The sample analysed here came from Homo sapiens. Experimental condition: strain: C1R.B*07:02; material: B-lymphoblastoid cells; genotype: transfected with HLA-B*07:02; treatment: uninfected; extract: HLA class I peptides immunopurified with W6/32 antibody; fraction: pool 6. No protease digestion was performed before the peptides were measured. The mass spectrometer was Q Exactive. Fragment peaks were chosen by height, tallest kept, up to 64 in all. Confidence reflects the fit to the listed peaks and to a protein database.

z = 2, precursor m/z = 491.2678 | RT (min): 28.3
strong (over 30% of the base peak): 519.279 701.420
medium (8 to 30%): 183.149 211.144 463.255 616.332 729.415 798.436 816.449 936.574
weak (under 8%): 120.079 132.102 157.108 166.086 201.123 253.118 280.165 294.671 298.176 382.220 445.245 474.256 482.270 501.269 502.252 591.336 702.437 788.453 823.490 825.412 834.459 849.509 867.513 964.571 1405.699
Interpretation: RPGAHPLSF - 0.99
Mods: none | Precursor mass error: +1.9 ppm | Protein's organism: Homo sapiens | Order not fixed by the main ion series: R1-A4
Assignments: 166.09 -> y(1), 253.12 -> y(2), 463.26 -> y(4), 382.22 -> b(4), 519.28 -> b(5), 616.33 -> b(6), 729.42 -> b(7), 816.45 -> b(8), 445.25 -> y(4)-H2O, 501.27 -> b(5)-H2O, 502.25 -> b(5)-NH3, 798.44 -> b(8)-H2O, 701.42 -> a(7), 788.45 -> a(8), 183.15 -> internal-PL-CO, 201.12 -> internal-LS, 211.14 -> internal-PL, 280.17 -> internal-PLS-H2O, 298.18 -> internal-PLS, 120.08 -> imm F